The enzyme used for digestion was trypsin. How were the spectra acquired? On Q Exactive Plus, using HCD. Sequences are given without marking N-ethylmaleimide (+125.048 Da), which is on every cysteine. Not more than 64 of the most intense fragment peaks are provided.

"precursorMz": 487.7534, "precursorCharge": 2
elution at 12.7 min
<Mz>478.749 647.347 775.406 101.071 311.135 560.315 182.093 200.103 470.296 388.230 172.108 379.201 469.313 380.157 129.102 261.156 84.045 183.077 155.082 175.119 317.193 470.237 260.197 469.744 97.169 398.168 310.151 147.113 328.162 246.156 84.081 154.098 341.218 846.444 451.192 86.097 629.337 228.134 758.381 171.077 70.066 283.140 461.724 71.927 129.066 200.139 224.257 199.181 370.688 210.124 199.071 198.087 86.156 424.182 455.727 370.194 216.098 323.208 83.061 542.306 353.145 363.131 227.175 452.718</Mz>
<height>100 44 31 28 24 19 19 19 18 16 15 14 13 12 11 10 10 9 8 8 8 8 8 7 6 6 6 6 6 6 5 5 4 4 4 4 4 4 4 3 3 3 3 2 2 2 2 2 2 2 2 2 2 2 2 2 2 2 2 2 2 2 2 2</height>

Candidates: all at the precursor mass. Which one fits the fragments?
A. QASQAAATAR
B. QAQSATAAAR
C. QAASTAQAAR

(B)
Series b and y, matched ions: 6 for A, 10 for B and 6 for C.

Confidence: 99%
Peak identities:
478.749 prec-H2O++
647.347 y7
775.406 y8
101.071 a1
311.135 b3-NH3
560.315 y6
182.093 b2-H2O
200.103 b2
388.230 y4
172.108 a2
379.201 y8-H2O++
84.045 Imm-Q-NH3
183.077 b2-NH3
175.119 y1
317.193 y3
398.168 b4-NH3
310.151 b3-H2O
328.162 b3
246.156 y2
846.444 y9
629.337 y7-H2O
758.381 y8-NH3
198.087 int. QS-H2O
216.098 int. QS
542.306 y6-H2O